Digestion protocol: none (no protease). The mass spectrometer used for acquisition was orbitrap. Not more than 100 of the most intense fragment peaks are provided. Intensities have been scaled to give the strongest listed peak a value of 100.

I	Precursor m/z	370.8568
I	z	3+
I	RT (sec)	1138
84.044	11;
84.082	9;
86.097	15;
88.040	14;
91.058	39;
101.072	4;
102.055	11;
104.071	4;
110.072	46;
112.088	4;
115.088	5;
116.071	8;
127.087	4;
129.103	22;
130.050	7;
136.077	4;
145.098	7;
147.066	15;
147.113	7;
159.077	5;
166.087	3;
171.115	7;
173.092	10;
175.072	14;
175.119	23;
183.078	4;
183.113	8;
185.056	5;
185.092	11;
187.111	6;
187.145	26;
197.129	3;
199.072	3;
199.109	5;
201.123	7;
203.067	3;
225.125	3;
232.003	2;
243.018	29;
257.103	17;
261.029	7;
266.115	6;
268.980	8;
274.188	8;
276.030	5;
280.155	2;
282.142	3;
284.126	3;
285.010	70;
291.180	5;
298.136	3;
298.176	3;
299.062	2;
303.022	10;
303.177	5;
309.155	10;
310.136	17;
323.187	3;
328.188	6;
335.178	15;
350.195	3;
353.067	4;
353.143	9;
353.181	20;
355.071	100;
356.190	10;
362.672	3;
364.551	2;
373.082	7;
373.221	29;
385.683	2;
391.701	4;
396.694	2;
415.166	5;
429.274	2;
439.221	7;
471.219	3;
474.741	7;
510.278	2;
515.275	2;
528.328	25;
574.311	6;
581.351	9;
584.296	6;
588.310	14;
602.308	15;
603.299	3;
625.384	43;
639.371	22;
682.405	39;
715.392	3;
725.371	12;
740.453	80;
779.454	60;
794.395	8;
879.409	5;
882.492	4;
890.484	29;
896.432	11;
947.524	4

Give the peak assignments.
175.119 is y1 +R, 303.177 is y2 +Q, 528.328 is y4 +PK, 625.384 is y5 +P, 682.405 is y6 +G, 779.454 is y7 +P, 203.067 is b2 +DS, 890.484 is y8-H2O, 185.056 is b2-H2O, 88.040 is a1, 175.072 is a2, 266.115 is int(EPG-H2O), 284.126 is int(EPG), 84.044 is imm(E-H2O), 84.082 is imm(K-NH3), 101.072 is imm(Q), 102.055 is imm(E), 112.088 is imm(R-NH3)

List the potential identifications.
DSEPGPPKQR 99%

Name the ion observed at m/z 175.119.
At m/z 175.119: y1, corresponding to the last residue (R), charge 1+.